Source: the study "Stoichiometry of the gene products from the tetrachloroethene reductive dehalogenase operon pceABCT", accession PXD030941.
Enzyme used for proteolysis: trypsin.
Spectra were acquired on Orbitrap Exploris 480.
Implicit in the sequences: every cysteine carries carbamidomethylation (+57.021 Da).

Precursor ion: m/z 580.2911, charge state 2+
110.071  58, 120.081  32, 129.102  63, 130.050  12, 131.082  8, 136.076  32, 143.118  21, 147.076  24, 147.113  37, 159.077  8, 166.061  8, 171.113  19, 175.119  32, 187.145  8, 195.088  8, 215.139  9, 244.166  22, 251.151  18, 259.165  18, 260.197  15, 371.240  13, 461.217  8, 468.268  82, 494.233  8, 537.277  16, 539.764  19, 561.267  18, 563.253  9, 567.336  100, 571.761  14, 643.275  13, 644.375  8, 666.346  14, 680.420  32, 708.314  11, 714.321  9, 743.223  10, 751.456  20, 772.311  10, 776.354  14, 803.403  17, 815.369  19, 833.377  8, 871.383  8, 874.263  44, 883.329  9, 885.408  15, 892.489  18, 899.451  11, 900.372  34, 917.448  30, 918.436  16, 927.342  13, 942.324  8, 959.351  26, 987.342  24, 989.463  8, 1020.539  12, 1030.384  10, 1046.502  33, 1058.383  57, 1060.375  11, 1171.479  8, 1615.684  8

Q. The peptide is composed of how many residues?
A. 11 amino acid residues.

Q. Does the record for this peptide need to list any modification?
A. None.

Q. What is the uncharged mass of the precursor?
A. 1158.568 Da = 2 × (m/z − 1.00728).

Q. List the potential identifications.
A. LGADHGGYELK
Estimated probability: 99%

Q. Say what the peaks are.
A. 110.071 [immonium H] | 129.102 [y1-H2O] | 136.076 [immonium Y] | 143.118 [a2] | 147.113 [y1] | 171.113 [b2] | 260.197 [y2] | 494.233 [b5] | 666.346 [y6] | 803.403 [y7] | 900.372 [b9] | 918.436 [y8] | 989.463 [y9] | 1046.502 [y10]

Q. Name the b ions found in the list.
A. b2, b5 and b9.

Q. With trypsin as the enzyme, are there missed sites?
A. The peptide contains none.

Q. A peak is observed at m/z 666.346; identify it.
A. For m/z 666.346, the assignment is y6: the last 6 residues (GGYELK), charge 1+.